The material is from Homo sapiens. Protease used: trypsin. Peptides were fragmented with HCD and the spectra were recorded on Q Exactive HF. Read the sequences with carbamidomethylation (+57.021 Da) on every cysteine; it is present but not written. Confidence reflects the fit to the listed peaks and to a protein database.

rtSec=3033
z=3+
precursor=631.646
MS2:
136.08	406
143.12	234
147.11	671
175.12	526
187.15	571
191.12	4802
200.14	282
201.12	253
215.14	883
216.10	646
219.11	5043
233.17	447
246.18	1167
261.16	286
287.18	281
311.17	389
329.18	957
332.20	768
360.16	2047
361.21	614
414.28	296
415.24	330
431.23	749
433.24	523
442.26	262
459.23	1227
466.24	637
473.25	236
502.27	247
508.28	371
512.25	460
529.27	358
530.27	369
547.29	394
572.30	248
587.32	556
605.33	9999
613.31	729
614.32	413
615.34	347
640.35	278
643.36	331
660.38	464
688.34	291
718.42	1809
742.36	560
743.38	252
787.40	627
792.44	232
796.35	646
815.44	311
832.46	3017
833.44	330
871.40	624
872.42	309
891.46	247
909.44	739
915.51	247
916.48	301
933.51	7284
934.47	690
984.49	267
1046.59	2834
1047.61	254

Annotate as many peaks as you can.
y_1 +R = 175.12 | y_4 +GFS = 466.24 | y_5 +F = 613.31 | y_6 +E = 742.36 | y_7 +E = 871.40 | y_8 +L = 984.49 | b_4 2+ = 219.11 | b_7 +TEE = 796.35 | b_8 +I = 909.44 | a_2 = 143.12

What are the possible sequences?
IGEHTEEILEEFGFSR (99%)

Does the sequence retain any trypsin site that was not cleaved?
No, none.

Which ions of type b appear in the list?
b4, b7 and b8.

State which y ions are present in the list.
y1, y4, y5, y6, y7 and y8.